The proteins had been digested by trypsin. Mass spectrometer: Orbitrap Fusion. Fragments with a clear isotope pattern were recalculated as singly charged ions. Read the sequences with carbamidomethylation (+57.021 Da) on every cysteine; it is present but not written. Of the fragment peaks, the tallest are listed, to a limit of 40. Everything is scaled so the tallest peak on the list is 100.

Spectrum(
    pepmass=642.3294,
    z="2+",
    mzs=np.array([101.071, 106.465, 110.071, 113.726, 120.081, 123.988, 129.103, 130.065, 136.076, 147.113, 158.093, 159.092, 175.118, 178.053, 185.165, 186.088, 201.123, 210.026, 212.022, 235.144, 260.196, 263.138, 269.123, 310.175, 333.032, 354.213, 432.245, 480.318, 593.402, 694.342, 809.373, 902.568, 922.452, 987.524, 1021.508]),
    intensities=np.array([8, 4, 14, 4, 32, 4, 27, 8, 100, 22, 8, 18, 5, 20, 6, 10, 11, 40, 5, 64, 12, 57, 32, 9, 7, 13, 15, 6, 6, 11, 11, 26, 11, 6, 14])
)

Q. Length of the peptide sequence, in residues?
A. A total of 11 residues.

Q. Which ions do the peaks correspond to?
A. {"147.113": "y1 +K", "260.196": "y2 +I", "432.245": "y4 +GD", "694.342": "y6 +FD", "809.373": "y7 +D", "922.452": "y8 +L", "1021.508": "y9 +V", "263.138": "b2 +VY", "129.103": "y1-H2O", "235.144": "a2", "120.081": "imm(F)", "136.076": "imm(Y)"}

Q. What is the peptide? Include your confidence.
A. VYVLDFDGDIK
How sure: confident, 99%
Not ruled out: none close

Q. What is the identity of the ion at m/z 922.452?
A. The identity of the m/z 922.452 peak is y8: the last 8 residues (LDFDGDIK), charge 1+.

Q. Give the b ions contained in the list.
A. b2.

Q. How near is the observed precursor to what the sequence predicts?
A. Compared with the calculated m/z (642.3295), the error amounts to -0.2 ppm.